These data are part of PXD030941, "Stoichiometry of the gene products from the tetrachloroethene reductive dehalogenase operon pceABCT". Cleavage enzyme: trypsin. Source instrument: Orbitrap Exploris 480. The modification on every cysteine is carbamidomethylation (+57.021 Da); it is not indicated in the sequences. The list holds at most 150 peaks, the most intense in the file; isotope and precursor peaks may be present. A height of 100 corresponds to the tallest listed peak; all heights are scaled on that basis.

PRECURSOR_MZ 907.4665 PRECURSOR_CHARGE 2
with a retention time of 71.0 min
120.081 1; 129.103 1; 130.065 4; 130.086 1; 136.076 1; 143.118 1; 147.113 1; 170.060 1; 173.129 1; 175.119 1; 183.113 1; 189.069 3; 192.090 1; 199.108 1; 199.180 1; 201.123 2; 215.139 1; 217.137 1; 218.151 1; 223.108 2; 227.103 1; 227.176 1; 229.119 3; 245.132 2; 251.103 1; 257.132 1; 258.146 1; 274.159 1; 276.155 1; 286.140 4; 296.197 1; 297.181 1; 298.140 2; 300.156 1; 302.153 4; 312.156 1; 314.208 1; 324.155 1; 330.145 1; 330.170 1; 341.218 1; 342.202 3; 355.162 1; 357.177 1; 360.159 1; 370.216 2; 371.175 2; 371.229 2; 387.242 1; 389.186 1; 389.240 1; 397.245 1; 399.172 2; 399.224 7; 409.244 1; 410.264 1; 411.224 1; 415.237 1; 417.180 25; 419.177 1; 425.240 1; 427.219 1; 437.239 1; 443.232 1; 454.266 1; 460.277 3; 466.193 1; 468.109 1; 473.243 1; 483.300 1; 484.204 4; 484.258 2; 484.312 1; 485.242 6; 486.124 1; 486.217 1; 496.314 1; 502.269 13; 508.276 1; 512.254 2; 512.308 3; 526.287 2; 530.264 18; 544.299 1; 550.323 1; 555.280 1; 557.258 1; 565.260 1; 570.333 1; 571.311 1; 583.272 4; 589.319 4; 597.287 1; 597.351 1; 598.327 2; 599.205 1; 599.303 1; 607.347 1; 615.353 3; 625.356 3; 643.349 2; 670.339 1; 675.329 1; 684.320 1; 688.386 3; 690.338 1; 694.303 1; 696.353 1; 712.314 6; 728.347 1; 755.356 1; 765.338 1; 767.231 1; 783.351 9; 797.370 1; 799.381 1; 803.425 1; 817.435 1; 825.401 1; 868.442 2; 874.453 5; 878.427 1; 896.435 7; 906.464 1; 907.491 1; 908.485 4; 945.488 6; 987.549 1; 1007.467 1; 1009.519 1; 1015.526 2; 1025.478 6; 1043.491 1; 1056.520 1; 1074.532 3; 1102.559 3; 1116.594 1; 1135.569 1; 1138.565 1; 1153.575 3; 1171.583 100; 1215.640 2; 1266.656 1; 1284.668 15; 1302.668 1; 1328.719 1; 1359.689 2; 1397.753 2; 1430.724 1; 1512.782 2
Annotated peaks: y1 at 147.11 | y2 at 276.16 | y3 at 389.24 | y4 at 460.28 | y5 at 589.32 | y6 at 688.39 | y7 at 817.44 | y8 at 874.45 | y9 at 945.49 | y9++ at 473.24 | y10 at 1074.53 | y11 at 1171.58 | y12 at 1284.67 | y13 at 1397.75 | y14 at 1512.78 | b2 at 189.07 | b3 at 302.15 | b4 at 417.18 | b5 at 530.26 | b6 at 643.35 | y1-H2O at 129.10 | y1-NH3 at 130.09 | y2-H2O at 258.15 | y3-H2O at 371.23 | y5-H2O at 571.31 | y10-H2O at 1056.52 | y11-H2O at 1153.58 | y12-H2O at 1266.66 | b4-H2O at 399.17 | b5-H2O at 512.25 | a3 at 274.16 | a4 at 389.19 | a5 at 502.27 | a6 at 615.35 | int PE-CO at 199.11 | int II-CO at 199.18 | int ID-CO at 201.12 | int PE at 227.10 | int II at 227.18 | int ID at 229.12 | int GID at 286.14 | int PEA at 298.14 | int VEA at 300.16 | int IDI at 342.20 | int PEAG at 355.16 | int AGEV at 357.18 | int GIDI at 399.22 | int IPEA at 411.22 | int PEAGE at 484.20 | int PEAGEV at 583.27
Top hit: MGIDIIPEAGEVEALEK
Confidence: firm
Not ruled out: none
Mods: none | Formula: C79H132N18O28S | Calculated mass: 1812.9179 Da | Error: +0.3 ppm | Explained intensity: 67% | Measured neutral mass: 1812.918 Da